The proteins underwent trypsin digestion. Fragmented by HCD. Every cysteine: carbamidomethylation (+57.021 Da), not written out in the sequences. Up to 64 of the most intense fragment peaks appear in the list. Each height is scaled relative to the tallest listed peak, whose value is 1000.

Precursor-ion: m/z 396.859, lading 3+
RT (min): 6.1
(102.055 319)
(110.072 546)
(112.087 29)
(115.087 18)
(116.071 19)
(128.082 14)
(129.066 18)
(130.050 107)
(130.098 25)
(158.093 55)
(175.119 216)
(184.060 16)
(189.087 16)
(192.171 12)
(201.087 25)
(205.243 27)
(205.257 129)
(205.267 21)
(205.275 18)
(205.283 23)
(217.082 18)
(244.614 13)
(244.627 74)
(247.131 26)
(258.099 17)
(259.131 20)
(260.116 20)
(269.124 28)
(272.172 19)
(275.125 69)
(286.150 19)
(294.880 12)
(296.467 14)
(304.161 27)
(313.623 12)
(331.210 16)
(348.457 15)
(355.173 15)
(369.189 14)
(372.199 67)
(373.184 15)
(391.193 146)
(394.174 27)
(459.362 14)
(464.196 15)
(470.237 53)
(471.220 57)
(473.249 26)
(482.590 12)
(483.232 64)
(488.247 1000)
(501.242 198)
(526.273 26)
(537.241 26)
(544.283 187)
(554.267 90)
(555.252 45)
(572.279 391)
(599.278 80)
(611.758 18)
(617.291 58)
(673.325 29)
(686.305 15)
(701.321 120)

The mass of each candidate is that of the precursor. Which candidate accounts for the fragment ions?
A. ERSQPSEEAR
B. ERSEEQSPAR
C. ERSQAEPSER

Candidate C.

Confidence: secure
Matched peaks:
* 102.055 = a1
* 112.087 = R-NH3 immonium
* 158.093 = y1-NH3
* 175.119 = y1
* 189.087 = int(SE-CO)
* 201.087 = int(AE)
* 217.082 = int(SE)
* 244.627 = y4(2+)
* 269.124 = b2-NH3
* 286.150 = b2
* 304.161 = y2
* 355.173 = b3-H2O
* 372.199 = int(RSQ)
* 373.184 = b3
* 391.193 = y3
* 470.237 = y4-H2O
* 471.220 = y4-NH3
* 473.249 = a4
* 483.232 = b4-H2O
* 488.247 = y4
* 501.242 = b4
* 544.283 = a5
* 554.267 = b5-H2O
* 555.252 = b5-NH3
* 572.279 = b5
* 599.278 = y5-H2O
* 617.291 = y5
* 673.325 = a6
* 701.321 = b6